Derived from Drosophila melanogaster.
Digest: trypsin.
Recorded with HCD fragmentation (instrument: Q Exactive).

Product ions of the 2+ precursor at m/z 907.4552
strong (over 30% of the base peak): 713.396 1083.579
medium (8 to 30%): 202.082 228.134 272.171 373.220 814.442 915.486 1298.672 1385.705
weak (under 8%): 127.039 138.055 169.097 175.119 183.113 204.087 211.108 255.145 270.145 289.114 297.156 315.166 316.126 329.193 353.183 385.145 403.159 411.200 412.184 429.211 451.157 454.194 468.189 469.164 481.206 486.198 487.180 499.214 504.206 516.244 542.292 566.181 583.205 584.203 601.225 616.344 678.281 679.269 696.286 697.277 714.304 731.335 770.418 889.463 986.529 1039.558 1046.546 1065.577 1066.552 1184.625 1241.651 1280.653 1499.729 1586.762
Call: LNSNSGGTPATTPGSVTPR - firm
Mods: none | Precursor error: -0.4 ppm | Explained intensity: 82% | Backbone bonds with an ion: 15 of 18 | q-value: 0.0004 | From protein: CLIP-associating protein (chb, Q9NBD7) | Taxon: Drosophila melanogaster | Precursor neutral mass: 1812.896 Da | Stretches of unproven order: L1-N2, G14-V16
Assignments:
* 175.119 = y1
* 272.171 = y2
* 373.220 = y3
* 616.344 = y6
* 713.396 = y7
* 814.442 = y8
* 915.486 = y9
* 986.529 = y10
* 1083.579 = y11
* 542.292 = y11^2
* 1184.625 = y12
* 1241.651 = y13
* 1298.672 = y14
* 1385.705 = y15
* 1499.729 = y16
* 1586.762 = y17
* 228.134 = b2
* 315.166 = b3
* 429.211 = b4
* 516.244 = b5
* 731.335 = b8
* 255.145 = y2-NH3
* 1065.577 = y11-H2O
* 1066.552 = y11-NH3
* 1280.653 = y14-H2O
* 211.108 = b2-NH3
* 297.156 = b3-H2O
* 411.200 = b4-H2O
* 412.184 = b4-NH3
* 499.214 = b5-NH3
* 714.304 = b8-NH3
* 169.097 = int. PA
* 202.082 = int. NS
* 270.145 = int. TPA
* 289.114 = int. SNS
* 316.126 = int. NSN
* 403.159 = int. NSNS